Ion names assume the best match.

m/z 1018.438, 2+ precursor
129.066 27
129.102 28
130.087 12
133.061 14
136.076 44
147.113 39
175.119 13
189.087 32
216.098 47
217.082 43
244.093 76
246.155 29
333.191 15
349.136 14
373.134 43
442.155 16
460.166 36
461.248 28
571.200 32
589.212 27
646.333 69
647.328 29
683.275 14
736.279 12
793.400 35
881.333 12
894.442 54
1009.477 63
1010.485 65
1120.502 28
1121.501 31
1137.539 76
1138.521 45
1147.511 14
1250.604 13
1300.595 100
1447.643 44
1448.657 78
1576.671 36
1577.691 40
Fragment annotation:
y1 +K	147.113
y2 +W	333.191
y3 +Q	461.248
y5 +GQ	646.333
y6 +F	793.400
y7 +T	894.442
y8 +D	1009.477
y9 +Q	1137.539
y10 +Y	1300.595
y11 +F	1447.643
b2 +SE	217.082
b4 +N[+0.9840]Q	460.166
b5 +E	589.212
b6 +F	736.279
y1-18	129.102
y1-17	130.087
y9-17	1120.502
b4-18	442.155
b5-18	571.200
b7-18	881.333
a2	189.087
int. N[+0.9840]Q-28	216.098
int. N[+0.9840]Q	244.093
int. EN[+0.9840]Q	373.134
imm. Y	136.076
y8 M+1	1010.485
y9-17 M+1	1121.501
Candidate: SEN[+0.9840]QEFYQDTFGQQWK
P(correct): 0.55
Other possibilities: SENQ[+0.9840]EFYQDTFGQQWK (0.40)
The site of the modification is ambiguous.
Protein's organism: Homo sapiens | Neutral mass: 2034.861 Da

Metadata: Species sampled: Homo sapiens. Experimental condition: strain: MCF7; material: cell line. Proteolysis was carried out with trypsin. The method of fragmentation was HCD.